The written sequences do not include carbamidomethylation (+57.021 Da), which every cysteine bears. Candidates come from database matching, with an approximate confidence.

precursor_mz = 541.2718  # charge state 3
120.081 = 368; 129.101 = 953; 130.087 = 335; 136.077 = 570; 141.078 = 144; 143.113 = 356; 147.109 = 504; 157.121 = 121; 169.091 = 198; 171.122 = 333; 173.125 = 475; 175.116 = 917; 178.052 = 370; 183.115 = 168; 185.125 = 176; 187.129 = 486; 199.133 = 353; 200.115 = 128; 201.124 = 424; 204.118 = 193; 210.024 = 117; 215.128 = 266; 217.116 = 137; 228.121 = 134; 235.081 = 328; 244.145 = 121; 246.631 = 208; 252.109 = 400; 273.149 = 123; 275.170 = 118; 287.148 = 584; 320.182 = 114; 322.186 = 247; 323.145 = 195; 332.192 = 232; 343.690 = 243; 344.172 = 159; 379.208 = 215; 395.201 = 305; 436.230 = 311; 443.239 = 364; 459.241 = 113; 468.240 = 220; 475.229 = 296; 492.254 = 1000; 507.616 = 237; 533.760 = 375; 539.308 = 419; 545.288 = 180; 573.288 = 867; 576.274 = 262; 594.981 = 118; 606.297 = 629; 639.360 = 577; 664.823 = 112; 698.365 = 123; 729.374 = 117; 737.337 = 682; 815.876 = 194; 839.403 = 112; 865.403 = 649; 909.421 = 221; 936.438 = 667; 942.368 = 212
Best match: NHALHIAQMNPGYR, probability 99%
Mods: none
Error: -0.5 ppm
Intensity explained: 46%
Bond coverage: 11 of 13
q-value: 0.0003
Stretches of unproven order: N1-H2, G12-Y13
What each peak is:
* 136.077 = immonium Y
* 175.116 = y(1)
* 235.081 = b(2)-NH3
* 246.631 = y(4) 2+
* 252.109 = b(2)
* 287.148 = b(5) 2+
* 322.186 = HAL internal
* 323.145 = b(3)
* 343.690 = b(6) 2+
* 379.208 = b(7) 2+
* 395.201 = y(3)
* 436.230 = b(4)
* 443.239 = b(8) 2+
* 475.229 = y(4)-NH3
* 492.254 = y(4)
* 573.288 = b(5)
* 606.297 = y(5)
* 737.337 = y(6)
* 865.403 = y(7)
* 936.438 = y(8)

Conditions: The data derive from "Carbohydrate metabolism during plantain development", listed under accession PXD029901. The biological source of the sample is Musa AAB Group. Cleavage enzyme: trypsin. Spectrometer: Q Exactive.